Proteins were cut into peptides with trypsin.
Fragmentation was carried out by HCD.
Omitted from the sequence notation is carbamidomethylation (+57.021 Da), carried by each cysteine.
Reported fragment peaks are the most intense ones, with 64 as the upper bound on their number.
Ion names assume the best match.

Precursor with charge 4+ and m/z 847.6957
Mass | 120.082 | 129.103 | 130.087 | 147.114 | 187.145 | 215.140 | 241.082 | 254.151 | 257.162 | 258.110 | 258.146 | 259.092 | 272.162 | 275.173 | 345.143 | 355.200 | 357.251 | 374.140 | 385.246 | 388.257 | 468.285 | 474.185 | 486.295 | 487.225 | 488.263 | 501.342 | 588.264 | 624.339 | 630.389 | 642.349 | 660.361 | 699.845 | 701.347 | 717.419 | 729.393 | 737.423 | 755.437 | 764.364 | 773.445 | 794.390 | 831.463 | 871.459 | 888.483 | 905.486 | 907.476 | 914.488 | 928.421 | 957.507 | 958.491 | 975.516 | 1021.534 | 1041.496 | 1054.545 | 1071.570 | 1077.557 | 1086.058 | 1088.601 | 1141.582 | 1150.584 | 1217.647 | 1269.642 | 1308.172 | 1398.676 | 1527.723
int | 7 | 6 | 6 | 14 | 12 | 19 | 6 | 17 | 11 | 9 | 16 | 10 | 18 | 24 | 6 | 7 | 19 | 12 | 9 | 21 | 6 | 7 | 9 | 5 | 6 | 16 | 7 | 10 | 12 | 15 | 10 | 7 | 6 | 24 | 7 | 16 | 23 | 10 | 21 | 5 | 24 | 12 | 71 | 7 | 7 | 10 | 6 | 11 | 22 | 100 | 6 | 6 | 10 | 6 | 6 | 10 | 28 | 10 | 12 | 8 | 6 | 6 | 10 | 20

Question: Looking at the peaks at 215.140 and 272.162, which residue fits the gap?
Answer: The two peaks differ by 57.022; this matches glycine (G), residue mass 57.021.

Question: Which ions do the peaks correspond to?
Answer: Imm-F = 120.082; y(1)-H2O = 129.103; y(1)-NH3 = 130.087; y(1) = 147.114; a(2) = 187.145; b(2) = 215.140; int EE-H2O = 241.082; b(3)-H2O = 254.151; y(2)-H2O = 257.162; int QE = 258.110; y(2)-NH3 = 258.146; int EE = 259.092; b(3) = 272.162; y(2) = 275.173; int SQE = 345.143; a(4) = 357.251; int PEM[+15.9949] = 374.140; b(4) = 385.246; y(3) = 388.257; b(5)-H2O = 468.285; int SQEE = 474.185; b(5) = 486.295; int IPEM[+15.9949] = 487.225; y(9)²⁺ = 488.263; y(4) = 501.342; y(5) = 630.389; b(7)-H2O = 642.349; b(7) = 660.361; y(6) = 717.419; b(8)-H2O = 755.437; b(8) = 773.445; y(7) = 831.463; y(8)-NH3 = 871.459; y(8) = 888.483; b(18)²⁺ = 957.507; y(9)-NH3 = 958.491; y(9) = 975.516; b(19)²⁺ = 1021.534; y(10)-NH3 = 1071.570; b(20)-NH3²⁺ = 1077.557; b(20)²⁺ = 1086.058; y(10) = 1088.601; b(21)-H2O²⁺ = 1141.582; b(21)²⁺ = 1150.584; y(11) = 1217.647; y(23)²⁺ = 1308.172

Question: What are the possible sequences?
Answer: LTGLTSSIPEM[+15.9949]ILGHLFSQEELSGNSELIQK, 99%

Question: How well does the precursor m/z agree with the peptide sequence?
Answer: m/z (calc) = 847.6893; error = +7.6 ppm.

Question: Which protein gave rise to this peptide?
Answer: Protein NDRG2 (NDRG2, Q9UN36), residues 186 to 216.

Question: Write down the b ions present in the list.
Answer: b2, b3, b4, b5, b7, b8, b18, b19, b20 and b21.